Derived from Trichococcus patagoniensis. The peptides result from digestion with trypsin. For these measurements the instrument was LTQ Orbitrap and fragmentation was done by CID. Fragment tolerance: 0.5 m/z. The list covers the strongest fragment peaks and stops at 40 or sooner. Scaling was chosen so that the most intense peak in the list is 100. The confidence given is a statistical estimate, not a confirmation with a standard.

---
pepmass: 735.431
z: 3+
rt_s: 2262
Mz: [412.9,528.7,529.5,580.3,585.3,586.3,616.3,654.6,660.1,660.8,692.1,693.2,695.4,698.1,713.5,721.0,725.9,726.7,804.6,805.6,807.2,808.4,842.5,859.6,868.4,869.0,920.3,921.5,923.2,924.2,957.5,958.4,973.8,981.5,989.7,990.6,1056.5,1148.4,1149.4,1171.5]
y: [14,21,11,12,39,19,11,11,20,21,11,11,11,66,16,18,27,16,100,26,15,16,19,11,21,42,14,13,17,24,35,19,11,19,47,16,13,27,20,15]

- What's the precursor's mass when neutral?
  2203.271 Da, found by subtracting 1.00728 from the m/z and multiplying the difference by 3.

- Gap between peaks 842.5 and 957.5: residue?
  The gap comes to 115.0. The residue that fits is aspartate (D), residue mass 115.0.

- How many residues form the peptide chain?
  Peptide length = 19 residues.

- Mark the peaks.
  [(585.3, "y5"), (713.5, "y6 +K"), (842.5, "y7 +E"), (957.5, "y8 +D"), (1056.5, "y9 +V"), (528.7, "y9 2+"), (1171.5, "y10 +D"), (804.6, "y14 2+"), (868.4, "y15 2+ +K"), (989.7, "y17 2+ +NQ"), (698.1, "y18 3+ +I"), (695.4, "y6-H2O"), (958.4, "y8 13C")]

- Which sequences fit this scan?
  [+42.0106]-AINQKPLLLDVDEKPEVLK
How sure: fairly confident
Alternative assignments: none

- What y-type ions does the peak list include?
  y5, y6, y7, y8, y9, y10, y14, y15, y17 and y18.

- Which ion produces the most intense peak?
  The peak at m/z 804.6 is the ion y14 2+, which here means the last 14 residues (PLLLDVDEKPEVLK), charge 2+.